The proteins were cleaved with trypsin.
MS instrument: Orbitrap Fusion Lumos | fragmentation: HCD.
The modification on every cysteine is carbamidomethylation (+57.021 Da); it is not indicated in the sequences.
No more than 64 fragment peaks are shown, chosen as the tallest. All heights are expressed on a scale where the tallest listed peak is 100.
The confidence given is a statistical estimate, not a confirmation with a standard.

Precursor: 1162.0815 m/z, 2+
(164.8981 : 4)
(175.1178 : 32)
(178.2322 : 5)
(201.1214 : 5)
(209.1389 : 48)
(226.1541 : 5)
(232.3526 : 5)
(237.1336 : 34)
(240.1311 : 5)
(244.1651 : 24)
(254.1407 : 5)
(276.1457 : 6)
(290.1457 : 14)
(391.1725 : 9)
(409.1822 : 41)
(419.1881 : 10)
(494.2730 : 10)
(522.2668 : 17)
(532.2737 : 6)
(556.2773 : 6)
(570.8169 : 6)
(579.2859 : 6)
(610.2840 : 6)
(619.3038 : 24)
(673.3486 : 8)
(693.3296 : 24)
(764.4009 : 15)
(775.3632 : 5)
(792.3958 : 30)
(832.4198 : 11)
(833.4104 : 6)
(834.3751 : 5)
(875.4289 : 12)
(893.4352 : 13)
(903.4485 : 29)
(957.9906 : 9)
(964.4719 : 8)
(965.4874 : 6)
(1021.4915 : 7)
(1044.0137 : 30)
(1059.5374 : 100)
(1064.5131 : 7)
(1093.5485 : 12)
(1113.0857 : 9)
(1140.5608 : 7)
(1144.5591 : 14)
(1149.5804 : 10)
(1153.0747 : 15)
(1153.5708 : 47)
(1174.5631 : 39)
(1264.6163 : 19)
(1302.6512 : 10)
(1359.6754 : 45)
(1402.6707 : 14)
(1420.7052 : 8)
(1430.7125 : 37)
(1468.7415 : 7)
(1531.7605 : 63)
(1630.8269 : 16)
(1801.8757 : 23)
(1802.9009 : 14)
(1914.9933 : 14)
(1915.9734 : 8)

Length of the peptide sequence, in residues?
Residues: 23.

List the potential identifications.
  HVGDLGNVTAGKDGVANVSIEDR [highly likely]

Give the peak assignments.
175.1178 [y1], 201.1214 [VT internal], 209.1389 [a2], 237.1336 [b2], 276.1457 [b3-H2O], 290.1457 [y2], 391.1725 [b4-H2O], 409.1822 [b4], 419.1881 [y3], 522.2668 [b5], 532.2737 [y4], 579.2859 [b6], 619.3038 [y5], 693.3296 [b7], 764.4009 [a8], 775.3632 [b8-NH3], 792.3958 [b8], 832.4198 [y7], 875.4289 [b9-H2O], 893.4352 [b9], 903.4485 [y8], 957.9906 [y19++], 964.4719 [b10], 1021.4915 [b11], 1044.0137 [y21++], 1059.5374 [y10], 1093.5485 [y22++], 1149.5804 [b12], 1153.0747 [precursor-H2O++], 1153.5708 [precursor-NH3++], 1174.5631 [y11], 1264.6163 [b13], 1302.6512 [y12], 1359.6754 [y13], 1420.7052 [b15], 1430.7125 [y14], 1531.7605 [y15], 1630.8269 [y16], 1801.8757 [y18], 1914.9933 [y19]

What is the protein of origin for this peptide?
Superoxide dismutase [Cu-Zn] (Sod1, P08228), residues 81 to 103.

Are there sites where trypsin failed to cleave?
Cleavage was missed after K12, for a total of 1.